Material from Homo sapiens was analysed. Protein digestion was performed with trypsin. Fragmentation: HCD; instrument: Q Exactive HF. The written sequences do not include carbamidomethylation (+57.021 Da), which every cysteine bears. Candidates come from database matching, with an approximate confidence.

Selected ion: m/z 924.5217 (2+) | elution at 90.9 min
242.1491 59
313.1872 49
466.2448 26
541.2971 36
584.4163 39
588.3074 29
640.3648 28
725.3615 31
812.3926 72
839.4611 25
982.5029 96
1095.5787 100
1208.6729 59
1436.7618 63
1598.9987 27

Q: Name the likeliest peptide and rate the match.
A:
1. VAAAVDLIIK[Acetyl]SHQGLDR 0.99

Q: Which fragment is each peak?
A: [(242.1491, "b3"), (313.1872, "b4"), (588.3074, "y5"), (640.3648, "b7"), (725.3615, "y6"), (812.3926, "y7"), (839.4611, "y15++"), (982.5029, "y8"), (1095.5787, "y9"), (1208.6729, "y10"), (1436.7618, "y12")]

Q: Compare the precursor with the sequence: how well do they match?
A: We calculate m/z 924.5205, so the error is +1.3 ppm.

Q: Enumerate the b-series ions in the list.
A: b3, b4 and b7.

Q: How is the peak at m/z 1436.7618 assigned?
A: The signal at m/z 1436.7618 is annotated y12: the last 12 residues (DLIIKSHQGLDR), charge 1+.